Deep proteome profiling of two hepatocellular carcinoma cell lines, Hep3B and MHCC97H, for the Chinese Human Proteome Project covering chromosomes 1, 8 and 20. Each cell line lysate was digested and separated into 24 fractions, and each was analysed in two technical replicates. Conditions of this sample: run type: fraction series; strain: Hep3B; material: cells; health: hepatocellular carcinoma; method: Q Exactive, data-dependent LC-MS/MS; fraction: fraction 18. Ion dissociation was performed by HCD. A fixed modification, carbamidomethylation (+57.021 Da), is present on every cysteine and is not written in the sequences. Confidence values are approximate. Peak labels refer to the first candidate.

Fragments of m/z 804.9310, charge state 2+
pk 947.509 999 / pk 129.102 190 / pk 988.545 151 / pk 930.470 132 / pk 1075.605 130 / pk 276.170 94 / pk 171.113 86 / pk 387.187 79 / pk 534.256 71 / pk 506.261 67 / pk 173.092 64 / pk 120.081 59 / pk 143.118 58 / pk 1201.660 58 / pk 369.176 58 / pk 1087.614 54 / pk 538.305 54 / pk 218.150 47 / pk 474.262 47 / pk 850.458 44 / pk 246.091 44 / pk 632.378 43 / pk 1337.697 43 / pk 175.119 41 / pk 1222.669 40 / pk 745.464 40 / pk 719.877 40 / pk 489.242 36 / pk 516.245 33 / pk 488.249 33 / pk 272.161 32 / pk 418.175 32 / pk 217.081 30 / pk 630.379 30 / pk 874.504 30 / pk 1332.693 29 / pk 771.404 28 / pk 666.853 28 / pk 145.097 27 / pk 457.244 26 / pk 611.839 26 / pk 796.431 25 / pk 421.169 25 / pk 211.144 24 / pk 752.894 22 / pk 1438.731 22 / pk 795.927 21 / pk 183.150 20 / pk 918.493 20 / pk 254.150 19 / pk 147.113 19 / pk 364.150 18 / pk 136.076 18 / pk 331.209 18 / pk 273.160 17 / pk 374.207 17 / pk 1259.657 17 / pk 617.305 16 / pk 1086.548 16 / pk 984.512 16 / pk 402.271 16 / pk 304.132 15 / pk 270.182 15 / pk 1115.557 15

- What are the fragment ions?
  120.08 = imm(F), 136.08 = imm(Y), 143.12 = a2, 171.11 = b2, 175.12 = y1, 217.08 = int. TD, 254.15 = b3-18, 270.18 = int. IGV, 272.16 = b3, 276.17 = int. FK, 331.21 = y3, 364.15 = int. TDF, 369.18 = b4-18, 387.19 = b4, 474.26 = y8^2, 488.25 = int. DFKP, 506.26 = a5, 516.25 = b5-18, 534.26 = b5, 538.31 = y9^2, 611.84 = y10^2, 617.31 = int. PGYWI, 719.88 = y12^2, 795.93 = parent-18^2, 796.43 = parent-18^2 isotope, 850.46 = y7, 947.51 = y8, 1075.61 = y9, 1222.67 = y10, 1337.70 = y11

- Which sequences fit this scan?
  GLTDFKPGYWIGVR
Reliability: 0.99

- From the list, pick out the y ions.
  y1, y3, y7, y8, y9, y10, y11 and y12.

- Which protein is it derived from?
  Tubulin-folding cofactor B (TBCB, Q99426), residues 183 to 196.

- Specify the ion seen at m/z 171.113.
  The peak at m/z 171.113 comes from b2, that is, the first 2 residues (GL), charge 1+.

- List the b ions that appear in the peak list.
  b2, b3, b4 and b5.